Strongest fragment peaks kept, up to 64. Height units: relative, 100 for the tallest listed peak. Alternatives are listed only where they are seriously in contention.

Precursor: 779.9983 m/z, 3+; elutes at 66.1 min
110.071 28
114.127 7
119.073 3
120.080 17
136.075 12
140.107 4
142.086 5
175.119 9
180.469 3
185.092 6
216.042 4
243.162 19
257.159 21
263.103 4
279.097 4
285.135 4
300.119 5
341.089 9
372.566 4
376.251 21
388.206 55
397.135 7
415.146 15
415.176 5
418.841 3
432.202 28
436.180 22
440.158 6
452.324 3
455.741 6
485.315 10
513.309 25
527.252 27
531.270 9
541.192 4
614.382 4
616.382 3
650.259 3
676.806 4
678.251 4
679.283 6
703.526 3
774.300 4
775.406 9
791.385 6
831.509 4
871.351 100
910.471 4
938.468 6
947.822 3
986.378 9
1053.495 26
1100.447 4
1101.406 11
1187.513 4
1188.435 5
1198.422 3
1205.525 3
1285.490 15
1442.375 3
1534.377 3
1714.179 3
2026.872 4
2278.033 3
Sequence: [+304.2071]-AHFDYDPSDDPY[+79.9663]VPC[+57.0215]R (prob. 99%)
Modified residues: a TMTpro tag on the N-terminus, phosphorylation on Y12 and carbamidomethylation on C15; Molecular formula: C94[13C]7H142N23[15N]2O35PS; Calculated mass: 2336.9734 Da; Error: -0.1 ppm; Share of listed intensity explained: 80%; Backbone bonds with an ion: 13 of 15; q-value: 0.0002; Protein: Protein PALS1 (PALS1, Q8N3R9); Organism: Homo sapiens; Neutral mass: 2336.973 Da
Peak labels: y6 = 871.35 | b4 2+ = 388.21 | y3 = 432.20 | imm(H) = 110.07 | b6 2+ = 527.25 | b6 = 1053.50 | b2 = 513.31 | y6 2+ = 436.18 | b1 = 376.25 | b2 2+ = 257.16 | imm(F) = 120.08 | y10 = 1285.49 | int DPSD = 415.15 | imm(Y) = 136.08 | y8 = 1101.41 | a2 = 485.32 | b4 = 775.41 | int PY[+79.9663] = 341.09 | y1 = 175.12 | y4 = 531.27 | y7 = 986.38 | int PS = 185.09 | b5 = 938.47 | int PY[+79.9663]V = 440.16 | y3-NH3 = 415.18 | int DPS = 300.12 | y9 = 1188.44 | y5 = 774.30 | int HF = 285.14 | int FD = 263.10 | a5 = 910.47 | int FDYD = 541.19 | imm(Y(ph)) = 216.04 | b9 2+ = 676.81 | int DY = 279.10

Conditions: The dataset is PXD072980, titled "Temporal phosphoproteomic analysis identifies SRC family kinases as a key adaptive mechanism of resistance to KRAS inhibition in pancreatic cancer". The sample was taken from Homo sapiens. Sample details: strain: SU.86.86; material: pancreatic cancer cells. Digest: trypsin. The fragmentation method was HCD, and the measurements were made on Orbitrap Exploris 480.